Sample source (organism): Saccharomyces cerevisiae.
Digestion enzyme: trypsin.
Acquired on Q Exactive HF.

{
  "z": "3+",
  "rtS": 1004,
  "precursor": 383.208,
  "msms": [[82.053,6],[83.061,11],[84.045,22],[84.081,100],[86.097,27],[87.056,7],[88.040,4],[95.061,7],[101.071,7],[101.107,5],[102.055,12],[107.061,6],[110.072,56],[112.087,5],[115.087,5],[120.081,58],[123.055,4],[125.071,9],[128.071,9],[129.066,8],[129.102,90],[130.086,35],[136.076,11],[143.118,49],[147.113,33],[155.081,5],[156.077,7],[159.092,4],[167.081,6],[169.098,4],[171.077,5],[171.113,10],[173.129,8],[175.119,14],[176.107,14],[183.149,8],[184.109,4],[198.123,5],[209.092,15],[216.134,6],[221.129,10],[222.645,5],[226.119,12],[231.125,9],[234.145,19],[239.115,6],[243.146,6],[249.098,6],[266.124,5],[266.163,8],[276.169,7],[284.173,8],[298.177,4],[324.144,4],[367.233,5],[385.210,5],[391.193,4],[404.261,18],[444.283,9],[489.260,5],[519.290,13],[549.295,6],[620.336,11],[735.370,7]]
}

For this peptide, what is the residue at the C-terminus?
Lysine, written K.

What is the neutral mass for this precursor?
The expression (m/z − 1.00728) × 3 evaluates to 1146.602 Da.

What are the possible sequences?
AVNKWHQHK - firm, 99%

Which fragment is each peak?
84.045 = immonium Q-NH3, 84.081 = immonium K-NH3, 87.056 = immonium N, 101.071 = immonium Q, 101.107 = immonium K, 110.072 = immonium H, 129.102 = y1-H2O+, 130.086 = y1-NH3+, 143.118 = a2+, 147.113 = y1+, 159.092 = immonium W, 171.113 = b2+, 198.123 = b4-H2O++, 266.163 = y2-H2O+, 284.173 = y2+, 489.260 = y7++, 549.295 = y4+, 735.370 = y5+

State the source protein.
RHO1 GDP-GTP exchange protein 2 (ROM2, P51862), residues 919 to 927.